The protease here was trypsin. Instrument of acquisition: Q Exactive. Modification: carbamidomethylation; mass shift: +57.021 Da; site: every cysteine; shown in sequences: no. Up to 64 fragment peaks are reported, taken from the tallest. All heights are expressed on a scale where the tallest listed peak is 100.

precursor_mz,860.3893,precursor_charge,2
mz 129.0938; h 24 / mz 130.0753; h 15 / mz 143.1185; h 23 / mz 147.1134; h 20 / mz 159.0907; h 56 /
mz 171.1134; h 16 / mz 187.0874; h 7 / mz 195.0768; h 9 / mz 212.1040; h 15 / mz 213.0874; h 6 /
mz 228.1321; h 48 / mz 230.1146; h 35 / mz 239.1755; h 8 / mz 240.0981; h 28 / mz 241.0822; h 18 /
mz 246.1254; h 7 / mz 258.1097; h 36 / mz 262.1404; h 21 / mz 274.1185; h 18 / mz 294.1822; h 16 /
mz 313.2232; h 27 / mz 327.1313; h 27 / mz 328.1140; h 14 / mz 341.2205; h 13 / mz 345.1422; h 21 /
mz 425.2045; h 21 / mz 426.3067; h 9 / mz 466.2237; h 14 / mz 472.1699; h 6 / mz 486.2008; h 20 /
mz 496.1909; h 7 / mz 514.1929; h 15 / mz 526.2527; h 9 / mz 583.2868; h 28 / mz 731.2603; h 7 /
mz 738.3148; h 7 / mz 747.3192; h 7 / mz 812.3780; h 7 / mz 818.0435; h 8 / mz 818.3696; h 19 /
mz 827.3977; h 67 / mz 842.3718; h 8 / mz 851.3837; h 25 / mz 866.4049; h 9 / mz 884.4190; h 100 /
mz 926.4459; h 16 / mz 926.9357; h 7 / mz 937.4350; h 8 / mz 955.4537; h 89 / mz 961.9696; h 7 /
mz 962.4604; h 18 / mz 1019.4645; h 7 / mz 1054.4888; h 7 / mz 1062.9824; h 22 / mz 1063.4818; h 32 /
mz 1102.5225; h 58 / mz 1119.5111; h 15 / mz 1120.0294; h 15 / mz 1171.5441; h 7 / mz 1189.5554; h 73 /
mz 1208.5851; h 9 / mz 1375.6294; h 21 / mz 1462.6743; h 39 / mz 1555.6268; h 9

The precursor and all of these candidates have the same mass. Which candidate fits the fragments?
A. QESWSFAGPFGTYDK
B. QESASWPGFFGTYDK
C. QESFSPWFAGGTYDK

Best fit: A
Matched ions (b and y): 13 for A, 8 for B and 8 for C.

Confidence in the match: secure, 99%
Peaks accounted for: y_1 = 147.1134 | imm(W) = 159.0907 | a_2 = 230.1146 | b_2-H2O = 240.0981 | b_2-NH3 = 241.0822 | internal SW-CO = 246.1254 | b_2 = 258.1097 | y_2 = 262.1404 | internal SW = 274.1185 | b_3-H2O = 327.1313 | b_3-NH3 = 328.1140 | b_3 = 345.1422 | y_3 = 425.2045 | b_4-NH3 = 514.1929 | y_4 = 526.2527 | b_6-H2O = 747.3192 | y_7 = 827.3977 | p-H2O^2 = 851.3837 | y_8-H2O = 866.4049 | y_8 = 884.4190 | y_9 = 955.4537 | y_10 = 1102.5225 | y_11-H2O = 1171.5441 | y_11 = 1189.5554 | y_12 = 1375.6294 | y_13 = 1462.6743